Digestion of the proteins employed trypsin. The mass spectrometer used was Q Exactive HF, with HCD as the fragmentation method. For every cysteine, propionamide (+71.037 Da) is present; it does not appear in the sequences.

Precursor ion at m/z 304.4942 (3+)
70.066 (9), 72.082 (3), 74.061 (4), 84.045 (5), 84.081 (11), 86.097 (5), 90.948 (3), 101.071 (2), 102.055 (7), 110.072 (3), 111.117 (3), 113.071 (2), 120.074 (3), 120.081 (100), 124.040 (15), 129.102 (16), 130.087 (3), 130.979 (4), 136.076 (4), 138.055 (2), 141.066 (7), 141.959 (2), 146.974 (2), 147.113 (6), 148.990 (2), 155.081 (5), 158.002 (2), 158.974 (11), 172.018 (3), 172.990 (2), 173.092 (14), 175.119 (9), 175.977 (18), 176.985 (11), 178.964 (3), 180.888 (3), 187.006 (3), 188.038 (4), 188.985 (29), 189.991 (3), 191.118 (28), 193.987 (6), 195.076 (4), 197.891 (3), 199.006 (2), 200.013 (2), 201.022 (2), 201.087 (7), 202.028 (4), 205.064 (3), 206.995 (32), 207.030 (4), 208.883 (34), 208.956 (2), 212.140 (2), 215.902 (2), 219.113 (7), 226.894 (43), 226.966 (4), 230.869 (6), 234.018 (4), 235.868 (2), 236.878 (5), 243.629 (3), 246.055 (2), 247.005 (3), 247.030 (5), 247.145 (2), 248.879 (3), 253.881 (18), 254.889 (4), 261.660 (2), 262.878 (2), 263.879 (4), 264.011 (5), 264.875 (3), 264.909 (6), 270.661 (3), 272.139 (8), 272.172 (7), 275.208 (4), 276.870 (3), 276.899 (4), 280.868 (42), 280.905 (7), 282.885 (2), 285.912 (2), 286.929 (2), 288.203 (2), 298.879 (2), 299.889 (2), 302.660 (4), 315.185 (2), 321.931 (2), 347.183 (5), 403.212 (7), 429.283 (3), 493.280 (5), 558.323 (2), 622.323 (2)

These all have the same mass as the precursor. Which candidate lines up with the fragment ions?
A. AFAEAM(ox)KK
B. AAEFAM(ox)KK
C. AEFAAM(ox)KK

(A)
Matched b and y ions: 8 for A, 5 for B and 6 for C.

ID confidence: firm, 99%
Identified fragments:
74.061	y1++
84.045	imm E-H2O
84.081	imm K-NH3
102.055	imm E
120.081	imm F
129.102	y1-H2O+
130.087	y1-NH3+
147.113	y1+
191.118	a2+
219.113	b2+
247.145	y4++
272.139	b3-H2O+
275.208	y2+
302.660	y5-H2O++
315.185	y6-CH4SO++
347.183	y6++
429.283	y4-CH4SO+
493.280	y4+
558.323	y5-CH4SO+
622.323	y5+